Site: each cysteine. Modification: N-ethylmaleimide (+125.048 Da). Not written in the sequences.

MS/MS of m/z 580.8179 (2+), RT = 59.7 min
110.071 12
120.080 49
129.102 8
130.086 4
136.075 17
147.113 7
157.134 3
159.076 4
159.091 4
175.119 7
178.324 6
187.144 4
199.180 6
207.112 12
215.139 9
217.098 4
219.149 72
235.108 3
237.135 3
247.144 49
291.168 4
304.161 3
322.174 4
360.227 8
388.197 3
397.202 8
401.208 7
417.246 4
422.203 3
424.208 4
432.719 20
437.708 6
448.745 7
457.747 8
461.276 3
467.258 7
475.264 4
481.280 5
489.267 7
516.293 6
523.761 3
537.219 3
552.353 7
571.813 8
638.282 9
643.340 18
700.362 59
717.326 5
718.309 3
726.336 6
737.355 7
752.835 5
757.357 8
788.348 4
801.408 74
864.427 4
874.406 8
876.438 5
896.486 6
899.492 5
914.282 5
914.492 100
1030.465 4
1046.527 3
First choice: FVLTGPELER, probability 99%
Mods: none
Elemental formula: C53H85N13O16
Calculated monoisotopic mass: 1159.6237 Da
Share of listed intensity explained: 66%
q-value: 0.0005
Fragment annotation: {"120.080": "immonium F", "159.076": "internal-TG", "175.119": "y(1)", "187.144": "internal-LT-CO", "215.139": "internal-LT", "219.149": "a(2)", "247.144": "b(2)", "304.161": "y(2)", "322.174": "y(5)++", "360.227": "b(3)", "401.208": "y(7)++", "417.246": "y(3)", "448.745": "y(8)-H2O++", "457.747": "y(8)++", "461.276": "b(4)", "571.813": "p-H2O++", "643.340": "y(5)", "700.362": "y(6)", "801.408": "y(7)", "896.486": "y(8)-H2O", "914.492": "y(8)"}

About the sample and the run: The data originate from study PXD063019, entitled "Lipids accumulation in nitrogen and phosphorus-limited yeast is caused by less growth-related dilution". The study covers Yarrowia lipolytica and Rhodotorula toruloides. The sample: strain: IFO0880; material: cells; method: label-free data-dependent acquisition, Orbitrap Fusion Lumos. The protease used was trypsin. The experiment used HCD for fragmentation.